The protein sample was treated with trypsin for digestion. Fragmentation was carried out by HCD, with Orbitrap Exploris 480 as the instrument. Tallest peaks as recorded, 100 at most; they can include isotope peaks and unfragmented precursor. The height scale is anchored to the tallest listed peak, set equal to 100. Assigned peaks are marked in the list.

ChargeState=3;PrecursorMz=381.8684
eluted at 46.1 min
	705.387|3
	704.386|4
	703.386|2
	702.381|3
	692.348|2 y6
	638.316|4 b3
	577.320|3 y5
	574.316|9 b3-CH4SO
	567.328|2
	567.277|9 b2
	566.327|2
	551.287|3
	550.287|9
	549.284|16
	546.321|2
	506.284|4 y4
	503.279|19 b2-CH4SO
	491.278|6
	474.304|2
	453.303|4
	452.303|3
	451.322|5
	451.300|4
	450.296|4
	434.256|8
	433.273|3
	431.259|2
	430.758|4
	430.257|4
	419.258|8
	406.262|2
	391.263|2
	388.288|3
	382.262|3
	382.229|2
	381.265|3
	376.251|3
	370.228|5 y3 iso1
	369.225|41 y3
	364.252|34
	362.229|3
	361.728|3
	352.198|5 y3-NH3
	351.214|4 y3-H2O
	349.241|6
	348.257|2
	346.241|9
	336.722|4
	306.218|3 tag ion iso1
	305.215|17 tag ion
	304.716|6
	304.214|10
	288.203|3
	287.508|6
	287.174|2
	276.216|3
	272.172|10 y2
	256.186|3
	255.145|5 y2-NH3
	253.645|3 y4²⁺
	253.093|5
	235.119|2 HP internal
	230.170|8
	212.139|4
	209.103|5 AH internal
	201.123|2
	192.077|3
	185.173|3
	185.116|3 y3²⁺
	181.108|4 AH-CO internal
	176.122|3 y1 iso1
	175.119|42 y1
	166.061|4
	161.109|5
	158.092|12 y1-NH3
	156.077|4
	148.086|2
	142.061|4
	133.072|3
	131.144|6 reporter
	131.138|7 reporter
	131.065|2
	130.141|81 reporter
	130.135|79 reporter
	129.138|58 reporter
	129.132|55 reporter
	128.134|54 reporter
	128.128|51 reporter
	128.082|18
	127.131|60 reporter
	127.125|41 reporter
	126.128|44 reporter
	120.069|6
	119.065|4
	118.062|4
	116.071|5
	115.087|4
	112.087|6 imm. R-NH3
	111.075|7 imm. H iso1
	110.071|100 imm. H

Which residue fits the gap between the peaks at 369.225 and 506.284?
Peak-to-peak difference 137.059; matches histidine (H), residue mass 137.059.

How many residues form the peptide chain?
7 residues.

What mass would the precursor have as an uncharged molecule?
A neutral mass of 1142.583 Da follows from (m/z − 1.00728) × 3.

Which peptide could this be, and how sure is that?
(+304.21)-M(+15.99)DAHPPR
Match confidence: confident
Other candidates: nothing close